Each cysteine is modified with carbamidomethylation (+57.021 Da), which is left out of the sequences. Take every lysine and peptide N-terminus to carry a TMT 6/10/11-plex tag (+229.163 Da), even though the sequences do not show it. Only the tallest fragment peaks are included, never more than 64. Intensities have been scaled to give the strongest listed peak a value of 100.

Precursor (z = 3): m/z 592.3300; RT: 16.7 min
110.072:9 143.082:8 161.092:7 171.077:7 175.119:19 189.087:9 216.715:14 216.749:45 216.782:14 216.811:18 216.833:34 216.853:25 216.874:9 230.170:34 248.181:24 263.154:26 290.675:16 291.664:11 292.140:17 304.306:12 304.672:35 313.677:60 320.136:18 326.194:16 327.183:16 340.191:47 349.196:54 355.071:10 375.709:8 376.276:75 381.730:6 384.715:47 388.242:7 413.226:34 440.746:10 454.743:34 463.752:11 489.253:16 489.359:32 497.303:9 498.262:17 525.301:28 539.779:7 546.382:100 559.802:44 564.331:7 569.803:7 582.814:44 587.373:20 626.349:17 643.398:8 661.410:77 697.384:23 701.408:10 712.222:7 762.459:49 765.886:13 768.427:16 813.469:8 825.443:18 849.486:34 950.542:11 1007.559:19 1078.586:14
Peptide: TGHTAAGTSTN[Deamidated]GLK
Certainty: 0.99
Competing matches: n/a
Modified residues: deamidation on N11
Theoretical neutral mass: 1773.9627 Da
Backbone bonds with an ion: 12 of 13
Observed mass: 1773.968 Da
Residues whose order the peaks leave open: T1-G2
What each peak is: imm H at 110.072; int. AA at 143.082; int. TS-CO at 161.092; int. TS-H2O at 171.077; int. TS at 189.087; tag ion at 230.170; b_3^2+ at 263.154; b_4-H2O^2+ at 304.672; b_4^2+ at 313.677; b_5-H2O^2+ at 340.191; b_5^2+ at 349.196; b_6-H2O^2+ at 375.709; y_1 at 376.276; y_5^2+ at 381.730; b_6^2+ at 384.715; b_2 at 388.242; b_7^2+ at 413.226; b_8-H2O^2+ at 454.743; b_8^2+ at 463.752; y_2 at 489.359; a_3 at 497.303; b_9-H2O^2+ at 498.262; b_3 at 525.301; y_3 at 546.382; b_4 at 626.349; y_4-H2O at 643.398; y_4 at 661.410; b_5 at 697.384; y_5 at 762.459; b_6 at 768.427; b_7 at 825.443; y_6 at 849.486; y_7 at 950.542; y_8 at 1007.559; y_9 at 1078.586

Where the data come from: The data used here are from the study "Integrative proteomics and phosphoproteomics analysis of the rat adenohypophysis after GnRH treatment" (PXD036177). Sample organism: Rattus norvegicus. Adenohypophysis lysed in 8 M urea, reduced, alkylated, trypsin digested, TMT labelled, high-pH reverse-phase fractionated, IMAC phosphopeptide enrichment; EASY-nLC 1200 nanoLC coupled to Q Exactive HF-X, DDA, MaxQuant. The sample: material: adenohypophysis; multiplexed conditions: negative control and GnRH (gonadorelin) treated. For digestion, trypsin was used. The fragmentation method was HCD.